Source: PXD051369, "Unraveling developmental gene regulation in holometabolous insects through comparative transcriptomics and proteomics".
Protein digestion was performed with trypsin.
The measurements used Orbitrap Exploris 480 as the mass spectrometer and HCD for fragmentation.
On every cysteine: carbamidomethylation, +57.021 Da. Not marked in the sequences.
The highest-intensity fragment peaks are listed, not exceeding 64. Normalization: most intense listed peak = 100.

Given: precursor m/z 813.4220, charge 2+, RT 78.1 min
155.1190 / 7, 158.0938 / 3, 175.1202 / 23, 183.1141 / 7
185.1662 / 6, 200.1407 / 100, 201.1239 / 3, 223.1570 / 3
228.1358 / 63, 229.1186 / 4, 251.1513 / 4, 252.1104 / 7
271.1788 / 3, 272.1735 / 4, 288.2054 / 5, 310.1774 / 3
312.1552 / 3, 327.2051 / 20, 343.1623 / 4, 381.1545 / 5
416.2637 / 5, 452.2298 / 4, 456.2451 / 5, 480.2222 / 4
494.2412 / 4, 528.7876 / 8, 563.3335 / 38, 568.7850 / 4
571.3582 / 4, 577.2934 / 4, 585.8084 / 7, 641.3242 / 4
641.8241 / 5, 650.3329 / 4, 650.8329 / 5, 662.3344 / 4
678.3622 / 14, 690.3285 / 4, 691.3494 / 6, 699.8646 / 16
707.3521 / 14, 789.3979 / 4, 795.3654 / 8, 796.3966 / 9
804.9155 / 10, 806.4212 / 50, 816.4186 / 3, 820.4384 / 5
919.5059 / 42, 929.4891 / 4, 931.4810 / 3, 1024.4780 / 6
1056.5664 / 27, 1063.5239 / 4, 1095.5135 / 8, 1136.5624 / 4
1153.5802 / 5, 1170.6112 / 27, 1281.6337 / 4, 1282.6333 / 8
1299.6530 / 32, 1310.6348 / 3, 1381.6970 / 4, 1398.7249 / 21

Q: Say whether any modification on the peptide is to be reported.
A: No, there is none to report.

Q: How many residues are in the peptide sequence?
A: It has 13 residues.

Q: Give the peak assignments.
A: y1 (175.1202), y2 (288.2054), y3 (416.2637), y4 (563.3335), y5 (678.3622), y6 (806.4212), y7 (919.5059), y8 (1056.5664), y8++ (528.7876), y9 (1170.6112), y9++ (585.8084), y10 (1299.6530), y10++ (650.3329), y11 (1398.7249), y11++ (699.8646), b2 (228.1358), b3 (327.2051), b4 (456.2451), b6 (707.3521), b7 (820.4384), b9 (1063.5239), y1-NH3 (158.0938), y2-NH3 (271.1788), y6-NH3 (789.3979), y9-NH3 (1153.5802), y9-NH3++ (577.2934), y10-H2O (1281.6337), y10-NH3 (1282.6333), y10-H2O++ (641.3242), y11-NH3 (1381.6970), y11-NH3++ (691.3494), b3-NH3 (310.1774), b6-NH3 (690.3285), a2 (200.1407), precursor-NH3++ (804.9155), internal-VE-CO (201.1239), internal-HI-CO (223.1570), internal-VE (229.1186), internal-HI (251.1513), internal-NH (252.1104), internal-VEN (343.1623), internal-ENH (381.1545), internal-VENH (480.2222), internal-ENHI (494.2412), y10-H2O++ 13C (641.8241), y10++ 13C (650.8329)

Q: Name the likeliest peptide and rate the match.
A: NIVENHIQDFQIR
Certainty: good, 90%
Not ruled out: none